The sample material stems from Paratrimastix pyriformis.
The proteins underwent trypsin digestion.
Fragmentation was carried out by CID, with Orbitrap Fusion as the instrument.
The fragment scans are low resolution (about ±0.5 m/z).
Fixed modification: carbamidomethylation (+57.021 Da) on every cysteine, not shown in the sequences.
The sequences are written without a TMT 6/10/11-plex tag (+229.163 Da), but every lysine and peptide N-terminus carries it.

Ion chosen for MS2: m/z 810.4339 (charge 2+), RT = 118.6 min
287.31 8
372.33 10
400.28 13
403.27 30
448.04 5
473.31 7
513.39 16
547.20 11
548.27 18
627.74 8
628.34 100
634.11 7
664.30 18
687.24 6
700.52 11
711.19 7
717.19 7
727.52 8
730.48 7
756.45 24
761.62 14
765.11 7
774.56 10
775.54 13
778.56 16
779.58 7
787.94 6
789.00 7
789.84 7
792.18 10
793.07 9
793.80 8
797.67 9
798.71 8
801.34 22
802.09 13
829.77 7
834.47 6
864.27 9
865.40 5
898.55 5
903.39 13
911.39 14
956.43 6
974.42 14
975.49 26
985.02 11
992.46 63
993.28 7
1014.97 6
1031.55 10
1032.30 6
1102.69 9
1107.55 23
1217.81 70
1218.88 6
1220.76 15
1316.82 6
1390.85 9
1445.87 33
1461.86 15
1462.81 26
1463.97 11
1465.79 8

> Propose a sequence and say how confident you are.
GLLDQFQADVER, probability 0.99

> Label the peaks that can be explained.
628.34 -> b4 | 1217.81 -> b9 | 992.46 -> y8 | 1445.87 -> b11 | 403.27 -> y3 | 975.49 -> y8-NH3 | 756.45 -> b5 | 1107.55 -> y9 | 801.34 -> parent-H2O++ | 513.39 -> b3 | 1220.76 -> y10 | 974.42 -> y8-H2O | 400.28 -> b2 | 1031.55 -> b7 | 372.33 -> a2 | 1102.69 -> b8 | 287.31 -> b1 | 993.28 -> y8 M+1 | 1218.88 -> b9 M+1 | 1316.82 -> b10

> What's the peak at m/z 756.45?
The ion observed at m/z 756.45 is b5. It represents the first 5 residues (GLLDQ), charge 1+.

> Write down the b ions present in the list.
b1, b2, b3, b4, b5, b7, b8, b9, b10 and b11.

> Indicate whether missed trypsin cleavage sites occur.
No.